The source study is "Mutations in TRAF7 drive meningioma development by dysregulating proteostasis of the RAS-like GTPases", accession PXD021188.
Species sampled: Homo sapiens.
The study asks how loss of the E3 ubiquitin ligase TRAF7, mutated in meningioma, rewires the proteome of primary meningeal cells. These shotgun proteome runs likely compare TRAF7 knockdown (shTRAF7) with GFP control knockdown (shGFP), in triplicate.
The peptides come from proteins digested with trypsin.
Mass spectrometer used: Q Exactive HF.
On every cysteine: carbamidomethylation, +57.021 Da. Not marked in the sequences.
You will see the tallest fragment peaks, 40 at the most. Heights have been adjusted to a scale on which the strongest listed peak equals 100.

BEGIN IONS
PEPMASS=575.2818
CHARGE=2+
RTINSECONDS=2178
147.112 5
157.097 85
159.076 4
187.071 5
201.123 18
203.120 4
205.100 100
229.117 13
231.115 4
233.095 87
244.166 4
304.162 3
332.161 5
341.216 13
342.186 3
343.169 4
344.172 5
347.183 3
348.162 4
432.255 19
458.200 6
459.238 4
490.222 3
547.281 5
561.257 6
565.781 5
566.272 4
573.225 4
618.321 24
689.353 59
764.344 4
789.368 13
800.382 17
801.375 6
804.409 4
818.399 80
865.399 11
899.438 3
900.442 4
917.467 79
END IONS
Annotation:
- 147.112: y_1
- 432.255: y_3
- 547.281: y_4
- 618.321: y_5
- 689.353: y_6
- 818.399: y_7
- 917.467: y_8
- 459.238: y_8^2+
- 233.095: b_2
- 332.161: b_3
- 800.382: y_7-H2O
- 801.375: y_7-NH3
- 900.442: y_8-NH3
- 205.100: a_2
- 566.272: p-H2O^2+
- 159.076: int. AD-CO
- 187.071: int. AD
- 201.123: int. VE-CO
- 203.120: int. MV-CO
- 229.117: int. VE
- 231.115: int. MV
- 343.169: int. ADR
Possible identities:
1. TMVEAADREK: 99%
PTMs: none
Elemental formula: C46H80N14O18S
Theoretical neutral mass: 1148.5496 Da
Bond coverage: 7 of 9
Protein: CAP-Gly domain-containing linker protein 1 (CLIP1, P30622)
Residues: 415-424
Organism: Homo sapiens
Observed mass: 1148.549 Da
Order not fixed by the main ion series: T1-M2, R8-E9